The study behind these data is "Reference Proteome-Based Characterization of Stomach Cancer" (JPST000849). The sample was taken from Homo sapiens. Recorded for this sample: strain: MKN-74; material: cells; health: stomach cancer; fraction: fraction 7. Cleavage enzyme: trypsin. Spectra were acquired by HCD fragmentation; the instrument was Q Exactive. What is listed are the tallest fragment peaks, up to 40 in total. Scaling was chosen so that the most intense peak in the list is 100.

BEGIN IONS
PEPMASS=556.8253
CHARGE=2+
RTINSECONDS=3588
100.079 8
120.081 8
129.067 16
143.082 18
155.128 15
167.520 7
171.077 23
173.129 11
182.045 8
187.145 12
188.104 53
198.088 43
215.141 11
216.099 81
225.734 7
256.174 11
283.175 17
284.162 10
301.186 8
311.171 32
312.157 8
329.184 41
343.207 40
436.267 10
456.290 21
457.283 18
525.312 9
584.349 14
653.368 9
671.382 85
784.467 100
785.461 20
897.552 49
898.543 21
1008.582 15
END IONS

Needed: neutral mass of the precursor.
Take the m/z, subtract 1.00728, multiply what remains by 2, and you get 1111.636 Da.

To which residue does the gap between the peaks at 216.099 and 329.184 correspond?
They sit 113.085 apart, and that matches leucine or isoleucine (L/I) (residue mass 113.084).

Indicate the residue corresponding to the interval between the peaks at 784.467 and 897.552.
With a residue mass of 113.084, leucine or isoleucine (L/I) matches the gap of 113.085.

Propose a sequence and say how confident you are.
NTLLSQISTK[+8.0142]
Estimated confidence: 99%

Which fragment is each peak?
- y7, 784.467
- y6, 671.382
- b2, 216.099
- a2, 188.104
- y8, 897.552
- b2-H2O, 198.088
- b3, 329.184
- y3, 343.207
- b3-H2O, 311.171
- y4, 456.290
- y1, 155.128
- y5, 584.349
- int TL-CO, 187.145
- y2, 256.174
- int TL, 215.141
- y5-NH3²⁺, 284.162
- y6-H2O, 653.368
- b3-NH3, 312.157
- a3, 301.186

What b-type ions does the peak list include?
b2 and b3.

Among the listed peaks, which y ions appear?
y1, y2, y3, y4, y5, y6, y7 and y8.

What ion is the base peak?
The peak at m/z 784.467 is assigned to y7, which represents the last 7 residues (LSQISTK), charge 1+.